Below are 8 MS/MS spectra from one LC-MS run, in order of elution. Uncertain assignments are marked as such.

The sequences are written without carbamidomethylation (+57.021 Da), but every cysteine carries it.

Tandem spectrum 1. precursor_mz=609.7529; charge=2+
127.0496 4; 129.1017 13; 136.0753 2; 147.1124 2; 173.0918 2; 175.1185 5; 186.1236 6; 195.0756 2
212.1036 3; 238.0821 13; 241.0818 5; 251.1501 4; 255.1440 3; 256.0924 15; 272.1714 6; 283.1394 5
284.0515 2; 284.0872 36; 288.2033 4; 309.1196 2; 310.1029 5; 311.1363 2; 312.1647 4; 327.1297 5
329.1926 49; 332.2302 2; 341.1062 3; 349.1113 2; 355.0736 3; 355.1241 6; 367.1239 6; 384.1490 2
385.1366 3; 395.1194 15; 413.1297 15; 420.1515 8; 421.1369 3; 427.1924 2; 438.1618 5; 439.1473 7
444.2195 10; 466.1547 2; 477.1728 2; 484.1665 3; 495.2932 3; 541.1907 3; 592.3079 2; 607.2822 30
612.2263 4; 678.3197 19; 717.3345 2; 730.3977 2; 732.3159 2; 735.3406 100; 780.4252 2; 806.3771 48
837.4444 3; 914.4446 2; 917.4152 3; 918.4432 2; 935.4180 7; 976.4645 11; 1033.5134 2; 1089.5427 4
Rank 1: D[Dehydrated]GEEAGAYDGPR [80%] / DGE[Dehydrated]EAGAYDGPR [5%]
Species: Homo sapiens
Ion assignments under the best match: a2 127.0496, Imm-Y 136.0753, y1 175.1185, y2-17 255.1440, a3 256.0924, y2 272.1714, b3 284.0872, y3-17 312.1647, y3 329.1926, a4 385.1366, b4-18 395.1194, b4 413.1297, y4-17 427.1924, y4 444.2195, b5-18 466.1547, b5 484.1665, b6 541.1907, y5 607.2822, b7 612.2263, y6 678.3197, y7-18 717.3345, y7 735.3406, y8 806.3771, y9-18 917.4152, y9 935.4180

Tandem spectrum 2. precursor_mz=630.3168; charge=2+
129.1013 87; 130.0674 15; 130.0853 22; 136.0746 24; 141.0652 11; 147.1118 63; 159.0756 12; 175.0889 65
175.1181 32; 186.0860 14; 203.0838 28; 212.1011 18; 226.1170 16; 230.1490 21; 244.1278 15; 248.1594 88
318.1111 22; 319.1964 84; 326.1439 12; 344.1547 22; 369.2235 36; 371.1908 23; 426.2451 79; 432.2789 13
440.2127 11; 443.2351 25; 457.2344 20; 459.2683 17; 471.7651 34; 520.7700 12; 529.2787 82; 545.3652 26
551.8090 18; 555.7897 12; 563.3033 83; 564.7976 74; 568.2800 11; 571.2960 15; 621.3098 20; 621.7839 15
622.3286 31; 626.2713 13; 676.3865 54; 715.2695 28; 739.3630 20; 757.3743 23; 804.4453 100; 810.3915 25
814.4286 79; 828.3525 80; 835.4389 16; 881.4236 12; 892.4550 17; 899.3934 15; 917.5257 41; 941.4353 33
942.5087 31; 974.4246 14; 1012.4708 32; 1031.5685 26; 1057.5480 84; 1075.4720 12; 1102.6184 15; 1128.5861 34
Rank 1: MADKD[Dehydrated]GDLIATK [45%] / MADKDGD[Dehydrated]LIATK [45%]
Species: Homo sapiens
Ion assignments under the best match: y1-18 129.1013, y1-17 130.0853, y1 147.1118, a2 175.0889, b2 203.0838, internal KD[Dehydrated] 226.1170, y2-18 230.1490, internal DK 244.1278, y2 248.1594, b3 318.1111, y3 319.1964, y4 432.2789, y9^2 471.7651, y10-17^2 520.7700, y10^2 529.2787, y5 545.3652, y11-18^2 555.7897, y11^2 564.7976, prec-18^2 621.3098, b7 715.2695, y8 814.4286, b8 828.3525, b9 941.4353, b10 1012.4708, y10 1057.5480, y11 1128.5861

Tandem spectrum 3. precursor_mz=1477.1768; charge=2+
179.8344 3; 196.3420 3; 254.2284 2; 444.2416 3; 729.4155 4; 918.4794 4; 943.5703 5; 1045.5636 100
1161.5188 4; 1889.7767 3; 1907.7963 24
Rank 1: unidentified

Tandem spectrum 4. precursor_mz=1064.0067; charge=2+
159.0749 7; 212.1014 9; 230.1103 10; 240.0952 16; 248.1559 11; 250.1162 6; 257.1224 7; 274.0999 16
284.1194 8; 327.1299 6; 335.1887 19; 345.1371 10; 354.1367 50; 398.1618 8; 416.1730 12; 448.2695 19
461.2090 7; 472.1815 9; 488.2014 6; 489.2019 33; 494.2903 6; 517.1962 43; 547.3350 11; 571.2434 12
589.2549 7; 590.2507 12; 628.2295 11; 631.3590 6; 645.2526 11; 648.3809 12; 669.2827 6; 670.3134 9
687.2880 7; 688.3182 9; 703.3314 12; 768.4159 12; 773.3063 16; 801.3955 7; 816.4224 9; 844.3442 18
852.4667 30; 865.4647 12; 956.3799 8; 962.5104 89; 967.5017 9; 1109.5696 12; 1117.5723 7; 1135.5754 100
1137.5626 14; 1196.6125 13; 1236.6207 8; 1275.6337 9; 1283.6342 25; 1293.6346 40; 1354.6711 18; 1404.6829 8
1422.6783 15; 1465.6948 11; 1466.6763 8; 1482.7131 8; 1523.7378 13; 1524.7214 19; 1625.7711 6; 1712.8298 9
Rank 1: AASADSTTEGTPADGFTVLSTK [90%]
Error: -1.3 ppm
Ion assignments: b3-18 212.1014, b3 230.1103, y2 248.1559, internal SAD 274.0999, internal PAD 284.1194, y3 335.1887, internal ASAD 345.1371, b5-18 398.1618, b5 416.1730, y4 448.2695, y5 547.3350, internal PADGFT 589.2549, y6-17 631.3590, y6 648.3809, b8-18 687.2880, y14-17^2 703.3314, y8 852.4667, y9 967.5017, y11-18 1117.5723, y11 1135.5754, y12 1236.6207, y13-18 1275.6337, y13 1293.6346, y14-18 1404.6829, y14 1422.6783, y15 1523.7378

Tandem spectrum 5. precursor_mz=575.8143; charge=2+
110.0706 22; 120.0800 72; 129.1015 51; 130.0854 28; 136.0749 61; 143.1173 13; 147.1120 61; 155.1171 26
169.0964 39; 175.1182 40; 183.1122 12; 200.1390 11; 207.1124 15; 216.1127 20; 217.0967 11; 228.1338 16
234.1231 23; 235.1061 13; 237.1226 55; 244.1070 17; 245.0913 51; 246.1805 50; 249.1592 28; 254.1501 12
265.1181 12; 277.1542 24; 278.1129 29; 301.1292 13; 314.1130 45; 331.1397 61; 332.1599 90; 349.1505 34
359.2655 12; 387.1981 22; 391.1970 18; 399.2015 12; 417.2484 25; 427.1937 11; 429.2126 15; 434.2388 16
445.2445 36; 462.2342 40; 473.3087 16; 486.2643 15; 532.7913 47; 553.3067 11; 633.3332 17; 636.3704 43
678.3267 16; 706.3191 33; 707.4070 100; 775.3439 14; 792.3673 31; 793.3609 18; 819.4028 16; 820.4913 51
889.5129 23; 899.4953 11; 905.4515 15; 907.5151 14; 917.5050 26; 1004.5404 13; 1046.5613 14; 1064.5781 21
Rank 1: NFS[Dehydrated]IAYNIVK [75%] / something unlisted [25%]
Ion assignments: Imm-F 120.0800, y1-18 129.1015, y1-17 130.0854, Imm-Y 136.0749, y1 147.1120, internal S[Dehydrated]I-28 155.1171, internal S[Dehydrated]I 183.1122, internal NI-28 200.1390, internal AY-28 207.1124, internal FS[Dehydrated] 217.0967, internal NI 228.1338, a2 234.1231, internal AY 235.1061, b2-18 244.1070, b2-17 245.0913, y2 246.1805, internal S[Dehydrated]IA 254.1501, internal YN 278.1129, b3-17 314.1130, b3 331.1397, internal AYN 349.1505, y3 359.2655, internal YNI 391.1970, b4-17 427.1937, internal IAYN 462.2342, y4 473.3087, y5 636.3704, b6 678.3267, y6 707.4070, b7-17 775.3439, b7 792.3673, y7 820.4913, y8 889.5129, b8 905.4515

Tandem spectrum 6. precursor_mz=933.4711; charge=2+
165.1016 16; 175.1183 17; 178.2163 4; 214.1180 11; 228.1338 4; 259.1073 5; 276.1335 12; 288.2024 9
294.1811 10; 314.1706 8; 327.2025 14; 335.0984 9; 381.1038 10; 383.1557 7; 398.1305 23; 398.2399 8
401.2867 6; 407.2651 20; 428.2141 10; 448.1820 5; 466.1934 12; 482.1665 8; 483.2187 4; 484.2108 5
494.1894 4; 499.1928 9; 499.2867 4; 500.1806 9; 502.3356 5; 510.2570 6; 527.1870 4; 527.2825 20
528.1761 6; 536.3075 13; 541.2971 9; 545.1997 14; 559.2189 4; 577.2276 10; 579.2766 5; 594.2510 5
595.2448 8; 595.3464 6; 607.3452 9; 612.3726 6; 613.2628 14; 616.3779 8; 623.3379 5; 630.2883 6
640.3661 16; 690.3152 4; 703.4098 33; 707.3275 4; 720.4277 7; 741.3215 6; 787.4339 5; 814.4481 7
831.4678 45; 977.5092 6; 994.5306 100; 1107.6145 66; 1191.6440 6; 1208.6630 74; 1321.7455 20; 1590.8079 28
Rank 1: FQDGD[Dehydrated]LTLYQSNTILR [80%] / FQD[Dehydrated]GDLTLYQSNTILR [10%]
Species: Homo sapiens
Ion assignments under the best match: y1 175.1183, b2-17 259.1073, b2 276.1335, y2 288.2024, internal DGD[Dehydrated]L 383.1557, internal QDGD[Dehydrated] 398.1305, y3 401.2867, b4 448.1820, y4 502.3356, b5-18 527.1870, b5-17 528.1761, b5 545.1997, y5 616.3779, y6 703.4098, b7-18 741.3215, y7-17 814.4481, y7 831.4678, y8-17 977.5092, y8 994.5306, y9 1107.6145, y10-17 1191.6440, y10 1208.6630, y11 1321.7455, y14 1590.8079

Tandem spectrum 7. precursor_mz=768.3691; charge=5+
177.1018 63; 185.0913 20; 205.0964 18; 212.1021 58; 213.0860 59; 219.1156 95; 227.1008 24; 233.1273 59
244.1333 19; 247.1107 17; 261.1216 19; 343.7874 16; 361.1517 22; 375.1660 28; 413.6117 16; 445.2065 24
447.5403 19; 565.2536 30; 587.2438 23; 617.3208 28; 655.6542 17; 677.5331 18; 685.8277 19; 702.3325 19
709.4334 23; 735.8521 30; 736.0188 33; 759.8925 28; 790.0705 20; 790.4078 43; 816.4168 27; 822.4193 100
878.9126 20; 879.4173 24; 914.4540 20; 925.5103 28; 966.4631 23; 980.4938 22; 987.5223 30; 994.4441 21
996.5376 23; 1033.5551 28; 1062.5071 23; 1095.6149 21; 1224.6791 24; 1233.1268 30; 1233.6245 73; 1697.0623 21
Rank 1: GFFSSPNYPDPYPPNTHCVWHIQVATDHAIQLK at M+1 [55%] / something unlisted [45%]
Ion assignments: a2 177.1018, b2 205.0964, internal PNY 375.1660, internal PNYPD 587.2438, y6 709.4334, y20^3 790.0705, y20^3 M+1 790.4078, y21^3 822.4193, y8 925.5103, y9 996.5376, y10 1095.6149, y21^2 1233.1268, y21^2 M+1 1233.6245

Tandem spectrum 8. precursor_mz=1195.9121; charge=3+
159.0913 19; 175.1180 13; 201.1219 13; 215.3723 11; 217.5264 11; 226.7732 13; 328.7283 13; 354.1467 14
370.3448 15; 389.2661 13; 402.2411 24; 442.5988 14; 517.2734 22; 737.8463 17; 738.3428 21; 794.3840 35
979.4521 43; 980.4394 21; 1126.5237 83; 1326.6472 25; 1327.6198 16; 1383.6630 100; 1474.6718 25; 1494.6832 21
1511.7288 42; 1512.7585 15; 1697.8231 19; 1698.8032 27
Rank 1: VTVSGSPTEKETEEITSLWQGSLFNANYDVQR [90%]
Error: -3.5 ppm
Species: Homo sapiens
Ion assignments: Imm-W 159.0913, y1 175.1180, b2 201.1219, y3 402.2411, y4 517.2734, b14^2 737.8463, b14^2 M+1 738.3428, y6 794.3840, y8 979.4521, y9 1126.5237, y11 1326.6472, b13-18 1327.6198, y12 1383.6630, b14 1474.6718, y13-17 1494.6832, y13 1511.7288, y14 1697.8231

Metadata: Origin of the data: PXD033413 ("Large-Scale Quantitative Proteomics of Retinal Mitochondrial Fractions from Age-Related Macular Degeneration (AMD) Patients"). The sample comes from Homo sapiens. Sample details: material: retinal pigment epithelium, organelle-enriched fraction; clinical group: early AMD (Minnesota Grading System stage 2). Digestion enzyme: trypsin. Acquisition instrument: Orbitrap Fusion Lumos.